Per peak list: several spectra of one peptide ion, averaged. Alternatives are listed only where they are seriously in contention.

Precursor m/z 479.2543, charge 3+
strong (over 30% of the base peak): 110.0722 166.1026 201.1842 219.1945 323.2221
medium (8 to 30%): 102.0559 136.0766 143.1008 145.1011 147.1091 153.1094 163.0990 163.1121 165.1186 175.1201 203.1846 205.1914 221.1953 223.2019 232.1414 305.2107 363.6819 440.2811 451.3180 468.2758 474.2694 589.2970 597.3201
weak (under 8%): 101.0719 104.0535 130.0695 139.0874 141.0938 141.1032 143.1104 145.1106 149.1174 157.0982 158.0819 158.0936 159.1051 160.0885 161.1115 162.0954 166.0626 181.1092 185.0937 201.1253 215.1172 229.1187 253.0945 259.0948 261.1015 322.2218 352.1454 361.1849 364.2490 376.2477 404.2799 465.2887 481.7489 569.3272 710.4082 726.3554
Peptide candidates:
1. (+304.21)-YEIHDIEGR (0.99)
Calculated mass: 1434.7410 Da | Share of listed intensity explained: 39% | Residues whose order the peaks leave open: none
Fragment assignments:
102.0559 imm E
110.0722 imm H
136.0766 imm Y
158.0936 y1-NH3
175.1201 y1
215.1172 y2-NH3
232.1414 y2
305.2107 cleaved tag
361.1849 y3
363.6819 y6++
440.2811 a1
468.2758 b1
474.2694 y4
481.7489 b5++
569.3272 a2
589.2970 y5
597.3201 b2
710.4082 b3
726.3554 y6

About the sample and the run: This sample is of Escherichia coli origin. The fragments were produced by HCD.